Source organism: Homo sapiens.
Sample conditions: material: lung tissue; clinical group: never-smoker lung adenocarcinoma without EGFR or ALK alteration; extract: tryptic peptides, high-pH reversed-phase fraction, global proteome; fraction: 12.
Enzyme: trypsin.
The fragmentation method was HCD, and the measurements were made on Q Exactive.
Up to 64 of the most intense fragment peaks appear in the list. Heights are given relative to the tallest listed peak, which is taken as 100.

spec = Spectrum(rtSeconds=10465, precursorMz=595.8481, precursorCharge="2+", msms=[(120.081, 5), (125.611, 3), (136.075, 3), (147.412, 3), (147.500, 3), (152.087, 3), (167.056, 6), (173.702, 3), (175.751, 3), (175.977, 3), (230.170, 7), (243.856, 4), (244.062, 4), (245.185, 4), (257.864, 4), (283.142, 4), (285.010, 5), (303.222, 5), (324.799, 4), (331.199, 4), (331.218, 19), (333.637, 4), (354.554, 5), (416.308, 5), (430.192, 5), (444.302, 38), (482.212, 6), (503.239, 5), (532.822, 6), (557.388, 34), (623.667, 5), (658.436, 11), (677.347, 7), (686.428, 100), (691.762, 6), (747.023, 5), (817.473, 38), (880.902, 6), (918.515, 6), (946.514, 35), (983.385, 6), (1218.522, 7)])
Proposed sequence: [+229.1629]-TILEMEII
Est. probability: 99%
Modified residues: a TMT 6/10/11-plex tag on the N-terminus
Formula: C51[13C]4H96N9[15N]O16S
Theoretical neutral mass: 1189.6831 Da
Precursor error: -1.2 ppm
Share of listed intensity explained: 69%
Bonds covered: 6 of 7
Taxon: Homo sapiens
Measured neutral mass: 1189.682 Da
Termini: one end was not made by the enzyme
Stretches of unproven order: none
Peak annotations:
cleaved tag: 230.170
y2: 245.185
a1: 303.222
b1: 331.218
a2: 416.308
b2: 444.302
b3: 557.388
a4: 658.436
b4: 686.428
b5: 817.473
a6: 918.515
b6: 946.514